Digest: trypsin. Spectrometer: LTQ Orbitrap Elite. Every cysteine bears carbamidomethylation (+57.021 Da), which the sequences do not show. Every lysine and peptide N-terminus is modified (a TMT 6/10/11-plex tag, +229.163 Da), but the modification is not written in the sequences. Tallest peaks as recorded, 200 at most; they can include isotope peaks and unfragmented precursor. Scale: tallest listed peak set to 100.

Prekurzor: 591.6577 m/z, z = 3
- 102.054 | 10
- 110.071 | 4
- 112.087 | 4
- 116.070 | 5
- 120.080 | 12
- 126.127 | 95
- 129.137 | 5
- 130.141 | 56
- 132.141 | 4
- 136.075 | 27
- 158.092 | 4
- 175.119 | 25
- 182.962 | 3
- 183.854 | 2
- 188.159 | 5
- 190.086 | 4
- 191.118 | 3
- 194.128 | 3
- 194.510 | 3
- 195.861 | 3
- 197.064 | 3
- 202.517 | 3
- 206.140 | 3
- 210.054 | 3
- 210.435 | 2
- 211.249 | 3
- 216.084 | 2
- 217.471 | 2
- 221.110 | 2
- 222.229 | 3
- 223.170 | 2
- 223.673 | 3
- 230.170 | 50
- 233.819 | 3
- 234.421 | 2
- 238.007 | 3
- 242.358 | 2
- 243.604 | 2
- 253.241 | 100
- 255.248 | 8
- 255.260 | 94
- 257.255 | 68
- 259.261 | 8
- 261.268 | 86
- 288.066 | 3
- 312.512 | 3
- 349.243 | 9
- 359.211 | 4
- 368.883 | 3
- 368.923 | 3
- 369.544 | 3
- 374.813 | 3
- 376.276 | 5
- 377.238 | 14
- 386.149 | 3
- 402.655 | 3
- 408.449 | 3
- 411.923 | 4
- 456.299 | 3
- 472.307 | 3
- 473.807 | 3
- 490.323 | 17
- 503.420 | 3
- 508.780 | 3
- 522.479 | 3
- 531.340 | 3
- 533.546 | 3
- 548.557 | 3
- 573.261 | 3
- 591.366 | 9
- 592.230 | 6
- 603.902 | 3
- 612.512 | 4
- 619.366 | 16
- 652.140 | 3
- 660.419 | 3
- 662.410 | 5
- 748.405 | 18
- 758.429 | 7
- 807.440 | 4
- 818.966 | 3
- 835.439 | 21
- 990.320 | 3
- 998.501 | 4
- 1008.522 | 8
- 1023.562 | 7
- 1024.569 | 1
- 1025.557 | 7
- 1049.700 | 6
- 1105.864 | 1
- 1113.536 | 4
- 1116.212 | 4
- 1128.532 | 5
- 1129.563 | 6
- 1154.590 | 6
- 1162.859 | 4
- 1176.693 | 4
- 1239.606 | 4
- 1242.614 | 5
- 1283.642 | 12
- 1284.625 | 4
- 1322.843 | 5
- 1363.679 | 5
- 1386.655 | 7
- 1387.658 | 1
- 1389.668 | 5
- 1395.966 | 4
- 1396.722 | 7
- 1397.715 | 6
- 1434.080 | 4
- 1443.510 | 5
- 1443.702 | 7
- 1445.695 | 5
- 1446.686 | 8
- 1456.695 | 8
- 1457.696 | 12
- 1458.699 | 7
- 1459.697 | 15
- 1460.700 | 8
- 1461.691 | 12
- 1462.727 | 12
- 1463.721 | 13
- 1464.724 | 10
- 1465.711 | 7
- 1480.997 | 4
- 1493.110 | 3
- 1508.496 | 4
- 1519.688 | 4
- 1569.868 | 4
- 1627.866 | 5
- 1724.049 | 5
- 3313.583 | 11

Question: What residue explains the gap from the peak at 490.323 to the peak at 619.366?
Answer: Between the peaks lies a gap of 129.043, matching glutamate (E), for which the residue mass is 129.043.

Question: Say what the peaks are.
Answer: y1 +R (175.12) | y6 (1025.56) | y7 +E (1154.59) | y8 +E (1283.64) | y9 +L (1396.72) | b1 +F (377.24) | b2 +L (490.32) | b3 +E (619.37) | b4 +E (748.41) | b5 +S (835.44) | b6 +Y (998.50) | y1-NH3 (158.09) | y4-NH3 (758.43) | y6-NH3 (1008.52) | b2-H2O (472.31) | a1 (349.24) | a5 (807.44) | imm E (102.05) | imm R-NH3 (112.09) | imm F (120.08) | imm Y (136.08) | tag ion (230.17) | reporter (126.13) | reporter (129.14) | reporter (130.14) | y9 isotope (1397.72)

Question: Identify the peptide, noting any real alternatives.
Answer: FLEESYNKER
Posterior probability: 0.99